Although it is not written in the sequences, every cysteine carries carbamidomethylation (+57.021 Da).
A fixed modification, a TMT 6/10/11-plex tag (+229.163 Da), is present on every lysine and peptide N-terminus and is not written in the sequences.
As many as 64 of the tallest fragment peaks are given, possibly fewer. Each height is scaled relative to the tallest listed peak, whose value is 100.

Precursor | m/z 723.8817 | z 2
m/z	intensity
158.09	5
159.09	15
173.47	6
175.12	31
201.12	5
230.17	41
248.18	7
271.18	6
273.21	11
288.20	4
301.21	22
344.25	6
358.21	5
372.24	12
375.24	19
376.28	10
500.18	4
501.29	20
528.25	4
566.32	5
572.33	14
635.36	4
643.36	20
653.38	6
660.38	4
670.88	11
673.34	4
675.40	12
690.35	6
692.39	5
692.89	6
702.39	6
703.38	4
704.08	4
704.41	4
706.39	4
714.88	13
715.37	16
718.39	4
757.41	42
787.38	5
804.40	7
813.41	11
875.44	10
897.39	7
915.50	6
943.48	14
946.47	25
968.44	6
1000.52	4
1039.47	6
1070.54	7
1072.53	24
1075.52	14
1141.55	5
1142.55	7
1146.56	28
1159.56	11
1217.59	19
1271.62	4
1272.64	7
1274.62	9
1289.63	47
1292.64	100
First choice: AAEAANWESLR, probability 99%
PTMs: only the fixed ones
Error: +1.6 ppm
Matched intensity: 58%
Cleavages seen: 10 of 10
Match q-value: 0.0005
Protein match: 38 kDa RNA-binding protein (RB38, Q6EMK7)
Protein positions: 315-325
Precursor neutral mass: 1445.749 Da
Order not fixed by the main ion series: none
Ions assigned:
- 158.09: y1-NH3
- 159.09: W immonium
- 175.12: y1
- 201.12: internal-SL
- 230.17: cleaved tag
- 271.18: y2-NH3
- 273.21: a1
- 288.20: y2
- 301.21: b1
- 344.25: a2
- 358.21: y3-NH3
- 372.24: b2
- 375.24: y3
- 501.29: b3
- 572.33: b4
- 643.36: b5
- 673.34: y5-NH3
- 690.35: y5
- 714.88: p-H2O++
- 715.37: p-NH3++
- 757.41: b6
- 787.38: y6-NH3
- 804.40: y6
- 875.44: y7
- 943.48: b7
- 946.47: y8
- 1072.53: b8
- 1075.52: y9
- 1141.55: b9-H2O
- 1142.55: b9-NH3
- 1146.56: y10
- 1159.56: b9
- 1272.64: b10

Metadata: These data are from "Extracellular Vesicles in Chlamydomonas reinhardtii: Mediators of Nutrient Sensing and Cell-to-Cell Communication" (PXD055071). The sample comes from Chlamydomonas reinhardtii. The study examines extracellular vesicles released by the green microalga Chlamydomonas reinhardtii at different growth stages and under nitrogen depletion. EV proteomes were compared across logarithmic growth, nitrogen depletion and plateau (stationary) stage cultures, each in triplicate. The sample: material: extracellular vesicles from culture medium. Protease: trypsin. The mass spectrometer used was Orbitrap Fusion, with HCD as the fragmentation method.